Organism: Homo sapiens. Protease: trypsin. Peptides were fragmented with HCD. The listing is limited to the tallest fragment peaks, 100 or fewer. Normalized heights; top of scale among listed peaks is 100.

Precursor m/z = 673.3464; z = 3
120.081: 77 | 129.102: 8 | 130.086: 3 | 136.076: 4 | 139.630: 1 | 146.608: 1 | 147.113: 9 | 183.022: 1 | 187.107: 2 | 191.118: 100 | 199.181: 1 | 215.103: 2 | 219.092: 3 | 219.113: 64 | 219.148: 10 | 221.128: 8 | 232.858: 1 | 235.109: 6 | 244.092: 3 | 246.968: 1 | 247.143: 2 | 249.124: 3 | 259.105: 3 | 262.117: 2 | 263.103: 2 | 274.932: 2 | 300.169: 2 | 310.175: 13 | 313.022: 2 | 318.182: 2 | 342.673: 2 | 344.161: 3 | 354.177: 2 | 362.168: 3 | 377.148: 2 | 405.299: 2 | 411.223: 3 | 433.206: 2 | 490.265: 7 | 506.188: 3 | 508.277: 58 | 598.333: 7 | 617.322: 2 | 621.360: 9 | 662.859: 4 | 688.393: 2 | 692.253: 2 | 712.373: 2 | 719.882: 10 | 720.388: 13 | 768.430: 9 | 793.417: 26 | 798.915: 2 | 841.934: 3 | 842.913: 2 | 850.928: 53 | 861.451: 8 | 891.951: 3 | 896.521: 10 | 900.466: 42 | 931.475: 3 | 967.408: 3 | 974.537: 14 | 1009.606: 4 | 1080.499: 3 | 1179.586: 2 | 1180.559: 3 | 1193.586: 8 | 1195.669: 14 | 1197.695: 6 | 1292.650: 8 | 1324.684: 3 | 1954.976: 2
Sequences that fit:
  AFVDFNEGEIKFIPTYK (very strong, 99%)
Theoretical neutral mass: 2017.0197 Da
Bond coverage: 14 of 16
From protein: Inositol polyphosphate 5-phosphatase OCRL (OCRL, Q01968)
Peaks accounted for: 147.11 = y1; 310.18 = y2; 411.22 = y3; 508.28 = y4; 621.36 = y5; 768.43 = y6; 896.52 = y7; 1009.61 = y8; 1195.67 = y10; 598.33 = y10 2+; 662.86 = y11 2+; 719.88 = y12 2+; 793.42 = y13 2+; 850.93 = y14 2+; 900.47 = y15 2+; 219.11 = b2; 318.18 = b3; 433.21 = b4; 129.10 = y1-H2O; 130.09 = y1-NH3; 490.27 = y4-H2O; 891.95 = y15-NH3 2+; 300.17 = b3-H2O; 191.12 = a2; 187.11 = int VD-CO; 215.10 = int VD; 219.15 = int FV-CO; 235.11 = int DF-CO; 244.09 = int NE; 247.14 = int FV; 262.12 = int FN; 263.10 = int DF; 362.17 = int FVD; 377.15 = int DFN; 506.19 = int DFNE; 120.08 = immonium F; 136.08 = immonium Y; 720.39 = y12 2+ 13C